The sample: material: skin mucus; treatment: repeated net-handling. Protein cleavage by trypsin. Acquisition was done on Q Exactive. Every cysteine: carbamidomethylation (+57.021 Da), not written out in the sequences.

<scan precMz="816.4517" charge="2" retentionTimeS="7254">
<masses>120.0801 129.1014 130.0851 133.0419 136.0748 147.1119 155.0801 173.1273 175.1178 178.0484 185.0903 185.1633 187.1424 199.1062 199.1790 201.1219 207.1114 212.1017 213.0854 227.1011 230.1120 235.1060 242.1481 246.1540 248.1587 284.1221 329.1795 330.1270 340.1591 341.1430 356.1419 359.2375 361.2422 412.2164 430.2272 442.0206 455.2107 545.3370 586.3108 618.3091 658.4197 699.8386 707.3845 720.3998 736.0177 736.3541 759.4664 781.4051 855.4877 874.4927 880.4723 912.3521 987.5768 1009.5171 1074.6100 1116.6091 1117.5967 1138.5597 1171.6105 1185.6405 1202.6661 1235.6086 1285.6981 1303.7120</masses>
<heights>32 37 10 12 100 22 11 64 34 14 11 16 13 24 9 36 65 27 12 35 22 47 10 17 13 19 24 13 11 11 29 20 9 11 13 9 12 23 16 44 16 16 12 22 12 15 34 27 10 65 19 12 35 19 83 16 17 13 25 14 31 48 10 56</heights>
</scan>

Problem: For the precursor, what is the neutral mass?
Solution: The m/z less the proton mass (1.00728), all multiplied by 2, is 1630.889 Da.

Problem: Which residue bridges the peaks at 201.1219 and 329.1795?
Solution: They sit 128.0576 apart, and that matches glutamine (Q) (residue mass 128.0586).

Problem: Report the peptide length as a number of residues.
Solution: It contains 15 residues.

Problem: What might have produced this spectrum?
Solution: SLQTQSLDTLSVLAR - near certain, 99%

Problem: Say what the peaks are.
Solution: y10 at 1074.6100 | y8 at 874.4927 | a2 at 173.1273 | y12 at 1303.7120 | b2 at 201.1219 | y9 at 987.5768 | y7 at 759.4664 | y1 at 175.1178 | y11 at 1202.6661 | b3 at 329.1795 | y5 at 545.3370 | y3 at 359.2375 | y2 at 246.1540 | y6 at 658.4197 | y11-17 at 1185.6405 | b4 at 430.2272 | y13-18(2+) at 707.3845 | b4-18 at 412.2164 | y12-18 at 1285.6981
Another precursor seems to contribute: SFYPEEVSSM[+15.9949]VLTK, charge 2, m/z 816.89; its peaks: y1 at 147.1119 | b2 at 235.1060 | y2 at 248.1587 | y3 at 361.2422 | y7 at 781.4051 | y8 at 880.4723 | y9 at 1009.5171 | y10 at 1138.5597 | y11 at 1235.6086